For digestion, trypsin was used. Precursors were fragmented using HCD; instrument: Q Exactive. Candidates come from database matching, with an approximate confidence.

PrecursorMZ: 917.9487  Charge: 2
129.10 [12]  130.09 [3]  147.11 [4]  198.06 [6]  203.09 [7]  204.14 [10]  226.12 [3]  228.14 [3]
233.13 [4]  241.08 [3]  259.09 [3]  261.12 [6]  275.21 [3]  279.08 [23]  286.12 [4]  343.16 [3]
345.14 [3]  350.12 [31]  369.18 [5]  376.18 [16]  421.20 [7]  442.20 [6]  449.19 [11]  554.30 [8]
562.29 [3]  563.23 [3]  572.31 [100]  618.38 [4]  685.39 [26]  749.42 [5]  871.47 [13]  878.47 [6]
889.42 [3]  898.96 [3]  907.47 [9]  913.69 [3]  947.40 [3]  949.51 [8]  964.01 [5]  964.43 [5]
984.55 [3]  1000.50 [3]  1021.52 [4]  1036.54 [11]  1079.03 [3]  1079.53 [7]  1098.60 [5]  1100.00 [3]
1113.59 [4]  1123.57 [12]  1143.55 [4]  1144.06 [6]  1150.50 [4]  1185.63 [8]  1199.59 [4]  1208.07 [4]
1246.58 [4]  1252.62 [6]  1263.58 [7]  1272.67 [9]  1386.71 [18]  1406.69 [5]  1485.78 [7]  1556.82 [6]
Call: MM[Oxidation]AVNSSNLWLPVGDGK, probability 60%; alternatively M[Oxidation]MAVNSSNLWLPVGDGK, probability 35%
These differ only in where the modification sits.
Explained peaks, assuming the first: y1-H2O at 129.10; y1-NH3 at 130.09; y1 at 147.11; y2 at 204.14; NL internal at 228.14; b2 at 279.08; b3-CH4SO at 286.12; b3 at 350.12; PVGD internal at 369.18; y4 at 376.18; a4 at 421.20; b4 at 449.19; y6-H2O at 554.30; b5 at 563.23; y6 at 572.31; y7 at 685.39; y8 at 871.47; b9-NH3 at 947.40; b9 at 964.43; y9 at 984.55; y10 at 1098.60; b10 at 1150.50; y11 at 1185.63; b11-CH4SO at 1199.59; b11-NH3 at 1246.58; b11 at 1263.58; y12 at 1272.67; y13 at 1386.71; y14 at 1485.78; y15 at 1556.82